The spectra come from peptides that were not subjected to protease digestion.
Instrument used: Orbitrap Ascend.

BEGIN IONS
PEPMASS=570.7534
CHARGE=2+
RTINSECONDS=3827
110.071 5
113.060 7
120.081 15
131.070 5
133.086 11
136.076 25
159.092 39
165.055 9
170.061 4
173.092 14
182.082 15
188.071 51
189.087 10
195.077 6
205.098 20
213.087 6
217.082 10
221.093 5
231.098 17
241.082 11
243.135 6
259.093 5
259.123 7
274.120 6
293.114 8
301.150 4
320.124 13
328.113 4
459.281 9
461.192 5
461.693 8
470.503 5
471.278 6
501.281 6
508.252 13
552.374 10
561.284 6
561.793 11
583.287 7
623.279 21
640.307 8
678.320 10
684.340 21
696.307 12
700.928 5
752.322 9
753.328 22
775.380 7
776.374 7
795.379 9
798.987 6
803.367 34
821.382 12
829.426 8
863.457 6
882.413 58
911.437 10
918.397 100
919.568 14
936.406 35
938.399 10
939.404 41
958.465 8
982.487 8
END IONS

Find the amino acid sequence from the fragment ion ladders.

With m/z 570.7534 and charge 2+, the precursor has a neutral mass of 1139.492 Da.

y-ion series, C-terminus onward, starting at 19.018 (water plus a proton):
y1 205.098: +186.080 = W
y2 320.124: +115.026 = D
y 696.307: +376.183 = a stretch that the mass alone does not identify
y 795.379: +99.072 = V
y 882.413: +87.034 = S
Spacing between the final y ion and MH+: 258.09 = possibly E + E

With a proton (1.007) as the starting point, the b ladder from the N-terminus reads:
b2 259.093: +258.086 = possibly E + E
b 821.382: +562.289 = a stretch that the mass alone does not identify
b 936.406: +115.024 = D
MH+ less water exceeds the last b ion by 186.08, corresponding to W

Result: <258.086>SV<376.183>DW, incomplete where a mass is shown.

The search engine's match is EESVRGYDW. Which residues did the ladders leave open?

Gap 258.086 -> EE (258.085)
Gap 376.183 -> RGY (376.186)
Whole peptide: calculated 1139.488 Da, measured 1139.492.

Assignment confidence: near certain
Labelled peaks: 205.098: y1 | 320.124: y2 | 696.307: y5 | 795.379: y6 | 882.413: y7 | 259.093: b2 | 301.150: b5++ | 821.382: b7 | 936.406: b8 | 241.082: b2-H2O | 328.113: b3-H2O | 583.287: b5-H2O | 640.307: b6-H2O | 803.367: b7-H2O | 918.397: b8-H2O | 231.098: a2 | 189.087: internal ES-CO | 217.082: internal ES | 221.093: internal GY | 136.076: imm Y | 159.092: imm W
Probable co-eluting peptide: AEWEDGERF (2+, m/z 569.74): 508.252: y4 | 623.279: y5 | 752.322: y6 | 938.399: y7